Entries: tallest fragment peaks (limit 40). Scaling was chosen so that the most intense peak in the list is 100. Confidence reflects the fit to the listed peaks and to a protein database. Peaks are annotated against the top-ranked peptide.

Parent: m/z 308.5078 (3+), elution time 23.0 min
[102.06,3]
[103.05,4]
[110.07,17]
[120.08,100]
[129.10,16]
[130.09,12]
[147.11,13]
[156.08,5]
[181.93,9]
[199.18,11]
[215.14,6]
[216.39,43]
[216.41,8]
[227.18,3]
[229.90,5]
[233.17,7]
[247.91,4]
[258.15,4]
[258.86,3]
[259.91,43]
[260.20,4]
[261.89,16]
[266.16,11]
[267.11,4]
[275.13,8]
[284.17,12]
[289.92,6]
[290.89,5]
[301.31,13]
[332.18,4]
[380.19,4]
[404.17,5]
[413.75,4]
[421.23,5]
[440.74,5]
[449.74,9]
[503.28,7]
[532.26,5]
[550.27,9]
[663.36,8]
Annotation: 147.11 y1 | 284.17 y2 | 421.23 y3 | 550.27 y4 | 663.36 y5 | 332.18 y5²⁺ | 503.28 b4 | 129.10 y1-H2O | 130.09 y1-NH3 | 266.16 y2-H2O | 532.26 y4-H2O | 233.17 a2 | 199.18 internal LL-CO | 227.18 internal LL | 267.11 internal EH | 275.13 internal HH | 380.19 internal LEH | 404.17 internal EHH | 102.06 immonium E | 110.07 immonium H | 120.08 immonium F
Potential peptides:
#1 FLLEHHK, probability 99%
Theoretical neutral mass: 922.5025 Da | Precursor error: -1.0 ppm | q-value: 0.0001 | Neutral mass: 922.502 Da | Order not shown by the fragments: F1-L2

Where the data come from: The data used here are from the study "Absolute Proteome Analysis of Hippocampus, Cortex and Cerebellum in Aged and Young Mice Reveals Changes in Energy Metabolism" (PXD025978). Sample species: Mus musculus. Sample conditions: strain: C57BL/10J; extract: SDS lysate, MED FASP LysC and trypsin digest. Protein digestion was performed with trypsin. Which instrument and fragmentation? Q Exactive HF and HCD.